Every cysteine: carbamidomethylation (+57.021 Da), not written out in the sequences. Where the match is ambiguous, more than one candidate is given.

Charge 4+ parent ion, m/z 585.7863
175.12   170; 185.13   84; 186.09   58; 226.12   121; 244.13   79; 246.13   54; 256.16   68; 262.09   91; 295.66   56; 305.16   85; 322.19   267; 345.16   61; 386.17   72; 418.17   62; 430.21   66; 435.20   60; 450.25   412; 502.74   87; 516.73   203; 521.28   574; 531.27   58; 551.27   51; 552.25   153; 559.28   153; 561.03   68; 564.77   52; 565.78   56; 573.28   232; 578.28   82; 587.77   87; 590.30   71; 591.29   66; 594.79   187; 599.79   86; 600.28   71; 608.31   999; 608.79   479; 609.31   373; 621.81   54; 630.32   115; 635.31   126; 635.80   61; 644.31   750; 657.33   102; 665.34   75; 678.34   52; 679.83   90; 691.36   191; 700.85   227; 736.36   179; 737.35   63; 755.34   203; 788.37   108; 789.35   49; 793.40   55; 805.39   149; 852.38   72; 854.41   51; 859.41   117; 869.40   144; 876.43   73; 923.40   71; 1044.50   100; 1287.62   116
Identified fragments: 175.12 y1, 185.13 LA internal, 186.09 AN internal, 226.12 b2-H2O, 244.13 b2, 256.16 LAA internal, 262.09 NM[+15.9949] internal, 295.66 y5-H2O^2, 305.16 y2-NH3, 322.19 y2, 345.16 CLA internal, 435.20 y7^2, 450.25 y3, 516.73 b8^2, 521.28 y4, 564.77 b9-NH3^2, 573.28 b9^2, 578.28 b15^3, 590.30 y5-H2O, 591.29 y5-NH3, 599.79 b10-H2O^2, 600.28 b10-NH3^2, 608.31 y5, 608.79 b10^2, 609.31 y5 13C, 635.31 b11-H2O^2, 635.80 b11-NH3^2, 644.31 b11^2, 657.33 b5, 691.36 y6-CH4SO, 700.85 b12^2, 736.36 b13^2, 737.35 y6-H2O, 755.34 y6, 793.40 b14^2, 805.39 y7-CH4SO, 852.38 y7-NH3, 854.41 b7-H2O, 869.40 y7, 876.43 y8-CH4SO, 923.40 y8-NH3, 1287.62 b11
Possible sequences:
#1 DKYLHTNCLAALANM[+15.9949]SAQFR | near certain, 99%
Mods: oxidation on M15; Formula: C100H158N30O31S2; Calculated mass: 2339.1151 Da; Precursor error: +0.4 ppm; Cleavages seen: 14 of 19; Neutral mass: 2339.116 Da

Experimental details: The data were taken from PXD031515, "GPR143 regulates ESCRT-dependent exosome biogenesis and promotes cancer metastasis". Taxon: Homo sapiens. Source instrument: Q Exactive.